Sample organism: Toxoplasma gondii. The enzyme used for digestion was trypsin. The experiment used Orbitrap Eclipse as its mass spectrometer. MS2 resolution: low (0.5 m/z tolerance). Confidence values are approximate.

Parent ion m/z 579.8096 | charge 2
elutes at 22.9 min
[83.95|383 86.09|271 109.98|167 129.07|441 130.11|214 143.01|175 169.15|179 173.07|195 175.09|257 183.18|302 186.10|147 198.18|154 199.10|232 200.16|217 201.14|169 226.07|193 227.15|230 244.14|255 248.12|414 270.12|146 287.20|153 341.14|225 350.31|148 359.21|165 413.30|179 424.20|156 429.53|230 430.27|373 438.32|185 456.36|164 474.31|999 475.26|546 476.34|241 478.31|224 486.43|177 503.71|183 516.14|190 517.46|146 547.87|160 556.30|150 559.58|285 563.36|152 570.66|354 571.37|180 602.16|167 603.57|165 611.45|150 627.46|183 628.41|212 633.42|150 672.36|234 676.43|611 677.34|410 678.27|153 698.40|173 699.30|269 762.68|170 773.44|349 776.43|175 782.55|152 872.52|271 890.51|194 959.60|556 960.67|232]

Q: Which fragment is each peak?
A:
y1 175.09
y4 430.27
y6 672.36
y7 773.44
y8 872.52
y9 959.60
b2 200.16
b3 287.20
b2-NH3 183.18
b3-NH3 270.12
precursor-H2O++ 570.66
Imm-L/I 86.09
y9 isotope 960.67

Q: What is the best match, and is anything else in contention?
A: AQSVTLEPSAR
Chance of being right: 0.99
Alternatives: none close

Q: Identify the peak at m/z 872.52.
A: m/z 872.52: y8, the last 8 residues (VTLEPSAR), charge 1+.

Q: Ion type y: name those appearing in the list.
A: y1, y4, y6, y7, y8 and y9.